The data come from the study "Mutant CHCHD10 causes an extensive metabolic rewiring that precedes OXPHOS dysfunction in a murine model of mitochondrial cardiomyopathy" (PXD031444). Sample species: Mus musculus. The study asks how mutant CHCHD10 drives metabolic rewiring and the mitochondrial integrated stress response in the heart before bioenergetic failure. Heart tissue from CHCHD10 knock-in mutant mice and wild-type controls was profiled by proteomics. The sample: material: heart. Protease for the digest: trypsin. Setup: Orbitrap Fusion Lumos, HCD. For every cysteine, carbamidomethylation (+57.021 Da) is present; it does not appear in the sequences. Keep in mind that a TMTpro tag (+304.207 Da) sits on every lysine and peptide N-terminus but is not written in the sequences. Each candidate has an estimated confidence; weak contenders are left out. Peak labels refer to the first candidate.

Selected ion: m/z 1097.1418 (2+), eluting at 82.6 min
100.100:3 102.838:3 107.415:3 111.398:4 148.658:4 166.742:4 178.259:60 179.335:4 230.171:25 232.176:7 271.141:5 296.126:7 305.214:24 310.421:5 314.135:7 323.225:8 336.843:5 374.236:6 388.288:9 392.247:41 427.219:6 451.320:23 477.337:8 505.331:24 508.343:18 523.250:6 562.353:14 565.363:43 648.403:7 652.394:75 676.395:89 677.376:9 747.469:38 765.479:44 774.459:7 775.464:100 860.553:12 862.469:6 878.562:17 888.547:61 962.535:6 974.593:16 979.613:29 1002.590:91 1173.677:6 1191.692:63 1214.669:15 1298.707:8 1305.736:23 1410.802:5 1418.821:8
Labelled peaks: 451.320 = y_1 +K, 508.343 = y_2 +G, 565.363 = y_3 +G, 652.394 = y_4 +S, 765.479 = y_5 +I, 878.562 = y_6 +I, 979.613 = y_7 +T, 1191.692 = y_9 +PD, 1305.736 = y_10 +N, 1418.821 = y_11 +I, 392.247 = b_1 +S, 505.331 = b_2 +L, 562.353 = b_3 +G, 676.395 = b_4 +N, 775.464 = b_5 +V, 888.547 = b_6 +I, 1002.590 = b_7 +N, 1214.669 = b_9 +PD, 747.469 = y_5-H2O, 860.553 = y_6-H2O, 1173.677 = y_9-H2O, 1410.802 = b_11-H2O, 477.337 = a_2, 648.403 = a_4, 974.593 = a_7, 271.141 = internal-GNV, 296.126 = internal-PDT-H2O, 314.135 = internal-PDT, 427.219 = internal-PDTI, 305.214 = whole tag
Best hit: SLGNVINPDTIISGGK, probability 0.99
Mods: only the fixed ones
Calculated monoisotopic mass: 2192.2662 Da
Error: +1.3 ppm
Protein match: Isoleucine--tRNA ligase, mitochondrial (Iars2, Q8BIJ6)
Location: 668-683
Precursor neutral mass: 2192.269 Da